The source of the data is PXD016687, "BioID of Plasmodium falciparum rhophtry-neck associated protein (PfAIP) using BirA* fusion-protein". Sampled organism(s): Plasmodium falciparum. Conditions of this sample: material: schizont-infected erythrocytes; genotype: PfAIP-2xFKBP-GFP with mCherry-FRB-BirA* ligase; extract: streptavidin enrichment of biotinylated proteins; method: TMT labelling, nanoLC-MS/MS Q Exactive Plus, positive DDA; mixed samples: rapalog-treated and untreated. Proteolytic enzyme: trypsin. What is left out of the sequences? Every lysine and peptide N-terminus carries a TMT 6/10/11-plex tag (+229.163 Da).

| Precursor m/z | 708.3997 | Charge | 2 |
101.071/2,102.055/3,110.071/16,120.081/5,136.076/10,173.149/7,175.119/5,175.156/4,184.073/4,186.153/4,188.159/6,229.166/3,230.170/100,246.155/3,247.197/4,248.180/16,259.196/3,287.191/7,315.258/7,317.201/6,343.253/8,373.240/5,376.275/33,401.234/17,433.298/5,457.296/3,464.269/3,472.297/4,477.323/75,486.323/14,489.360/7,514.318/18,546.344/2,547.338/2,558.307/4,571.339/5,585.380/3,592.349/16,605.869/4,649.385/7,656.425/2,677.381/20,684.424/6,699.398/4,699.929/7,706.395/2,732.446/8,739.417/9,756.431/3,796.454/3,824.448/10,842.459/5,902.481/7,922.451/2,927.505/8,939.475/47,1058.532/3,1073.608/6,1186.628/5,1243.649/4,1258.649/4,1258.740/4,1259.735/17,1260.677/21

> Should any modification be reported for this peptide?
Yes. The peptide carries the following: deamidation on N6.

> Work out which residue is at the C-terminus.
K, lysine.

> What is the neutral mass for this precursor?
Neutral mass = 2 × (m/z − 1.00728) = 1414.785 Da.

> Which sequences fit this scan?
GNLYFN[Deamidated]TK
P(correct): 99%

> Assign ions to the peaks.
- 120.081: immonium F
- 136.076: immonium Y
- 230.170: intact tag
- 259.196: a1
- 287.191: b1
- 373.240: a2
- 376.275: y1
- 401.234: b2
- 477.323: y2
- 486.323: a3
- 514.318: b3
- 592.349: y3
- 649.385: a4
- 677.381: b4
- 699.398: parent-H2O++
- 739.417: y4
- 796.454: a5
- 824.448: b5
- 902.481: y5
- 922.451: b6-NH3
- 939.475: b6

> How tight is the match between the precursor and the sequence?
Using the theoretical m/z of 708.4004, one obtains an error of -1.0 ppm.

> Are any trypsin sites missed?
Missed sites: 0.